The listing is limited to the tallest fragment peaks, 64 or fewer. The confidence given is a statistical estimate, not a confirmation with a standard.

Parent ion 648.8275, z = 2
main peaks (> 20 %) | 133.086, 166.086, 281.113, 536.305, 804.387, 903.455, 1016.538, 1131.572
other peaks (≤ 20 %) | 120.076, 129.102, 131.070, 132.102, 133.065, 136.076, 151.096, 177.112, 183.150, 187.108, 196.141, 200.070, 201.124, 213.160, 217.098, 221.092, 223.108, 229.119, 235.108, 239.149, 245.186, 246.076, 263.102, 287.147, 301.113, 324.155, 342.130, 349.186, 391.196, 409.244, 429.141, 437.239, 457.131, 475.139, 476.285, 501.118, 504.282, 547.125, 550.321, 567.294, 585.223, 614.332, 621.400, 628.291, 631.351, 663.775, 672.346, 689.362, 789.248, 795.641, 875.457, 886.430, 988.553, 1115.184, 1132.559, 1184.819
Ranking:
  KFDLGQDVIDF (prob. 99%)
Modified residues: none
Molecular formula: C60H89N13O19
Calculated monoisotopic mass: 1295.6398 Da
Matched intensity: 57%
Peak assignments:
y1 166.086
int(DL-CO) 201.124
int(VI) 213.160
int(DL) 229.119
y2-H2O 263.102
y2 281.113
int(GQD) 301.113
b3 391.196
a4 476.285
b4 504.282
b6 689.362
b7 804.387
a8 875.457
b8-NH3 886.430
b8 903.455
b9 1016.538
b10 1131.572

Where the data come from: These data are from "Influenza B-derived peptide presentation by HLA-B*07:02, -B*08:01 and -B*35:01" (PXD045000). The material is from Homo sapiens. The sample: strain: C1R.B*07:02; material: B-lymphoblastoid cells; genotype: transfected with HLA-B*07:02; treatment: uninfected; extract: HLA class I peptides immunopurified with W6/32 antibody; fraction: pool 3. The experiment did not involve protease digestion of the sample. Data were collected on Q Exactive.